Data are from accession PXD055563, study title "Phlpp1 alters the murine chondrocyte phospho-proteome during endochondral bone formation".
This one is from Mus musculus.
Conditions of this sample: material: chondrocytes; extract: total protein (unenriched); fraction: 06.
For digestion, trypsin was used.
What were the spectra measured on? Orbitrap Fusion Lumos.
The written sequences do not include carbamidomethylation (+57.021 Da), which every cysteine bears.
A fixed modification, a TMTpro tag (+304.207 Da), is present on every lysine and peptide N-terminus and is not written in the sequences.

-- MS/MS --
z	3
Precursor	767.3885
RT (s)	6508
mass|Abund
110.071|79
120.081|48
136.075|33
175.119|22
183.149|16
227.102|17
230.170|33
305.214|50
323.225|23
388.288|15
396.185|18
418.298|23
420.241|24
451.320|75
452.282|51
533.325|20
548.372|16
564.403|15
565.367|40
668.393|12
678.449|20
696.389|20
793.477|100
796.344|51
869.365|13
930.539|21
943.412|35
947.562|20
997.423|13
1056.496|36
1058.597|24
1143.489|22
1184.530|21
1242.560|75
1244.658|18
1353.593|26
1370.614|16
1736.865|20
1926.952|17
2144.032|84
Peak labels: {"y8+": 796.344, "y9+": 943.412, "y10+": 1056.496, "y12+": 1242.560, "y13+": 1370.614, "b1+": 452.282, "b2+": 565.367, "b3+": 678.449, "b4+": 793.477, "b5+": 930.539, "b6+": 1058.597, "b8+": 1244.658, "b14+": 1926.952, "y13-NH3+": 1353.593, "H immonium": 110.071, "F immonium": 120.081, "intact tag": 305.214}
Top hit: FLLDHQGELFPSTDAQGV and a sodium ion in place of a proton (+21.982 Da), position not fixed by the fragments, probability 90%
Protein's organism: Mus musculus
Observed mass: 2299.144 Da